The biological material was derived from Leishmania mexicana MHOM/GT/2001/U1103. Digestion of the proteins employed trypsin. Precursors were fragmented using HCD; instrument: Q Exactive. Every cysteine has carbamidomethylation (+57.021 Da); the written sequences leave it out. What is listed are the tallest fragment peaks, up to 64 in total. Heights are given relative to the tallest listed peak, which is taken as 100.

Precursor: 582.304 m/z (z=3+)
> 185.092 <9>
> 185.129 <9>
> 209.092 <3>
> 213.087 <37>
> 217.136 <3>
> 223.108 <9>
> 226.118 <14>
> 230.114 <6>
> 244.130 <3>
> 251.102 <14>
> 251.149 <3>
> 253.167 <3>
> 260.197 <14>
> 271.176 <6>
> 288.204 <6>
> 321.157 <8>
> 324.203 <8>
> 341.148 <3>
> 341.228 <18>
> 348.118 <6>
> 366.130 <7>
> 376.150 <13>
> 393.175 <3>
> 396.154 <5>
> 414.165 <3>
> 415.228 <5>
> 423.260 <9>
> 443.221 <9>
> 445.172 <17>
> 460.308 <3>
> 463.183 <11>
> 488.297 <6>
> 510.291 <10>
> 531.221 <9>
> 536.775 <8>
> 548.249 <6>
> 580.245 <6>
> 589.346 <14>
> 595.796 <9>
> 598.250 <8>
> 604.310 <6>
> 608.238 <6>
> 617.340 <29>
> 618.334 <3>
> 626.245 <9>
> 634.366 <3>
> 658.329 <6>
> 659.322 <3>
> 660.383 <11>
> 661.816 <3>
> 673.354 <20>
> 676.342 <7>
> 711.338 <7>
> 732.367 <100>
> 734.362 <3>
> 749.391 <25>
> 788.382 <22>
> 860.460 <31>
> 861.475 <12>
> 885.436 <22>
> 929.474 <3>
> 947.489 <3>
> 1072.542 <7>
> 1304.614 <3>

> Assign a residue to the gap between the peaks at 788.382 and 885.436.
Spacing 97.054 -> proline (P), residue mass 97.053.

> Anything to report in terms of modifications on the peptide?
No modifications to list.

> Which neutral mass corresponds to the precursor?
1743.890 Da, which is the difference m/z − 1.00728 multiplied by 3.

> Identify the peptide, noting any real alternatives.
1. ALRFEDKPDYSYLK (prob. 0.99)

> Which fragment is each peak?
732.367  b6
213.087  internal PD
860.460  b7
617.340  b5
788.382  y6
885.436  y7
673.354  y5
341.228  b3
251.102  internal YS
260.197  y2
589.346  a5
376.150  internal PDY
463.183  internal PDYS
510.291  y4
423.260  y3
443.221  y7^2
185.129  b2
185.092  internal PD-CO
223.108  internal YS-CO
626.245  internal PDYSY
324.203  b3-NH3
536.775  b9^2
1072.542  b9
366.130  internal DYS
348.118  internal DYS-H2O
488.297  b4
548.249  internal RFED
396.154  internal YSY-H2O
244.130  internal DK
414.165  internal YSY
661.816  b11^2
1304.614  b11-H2O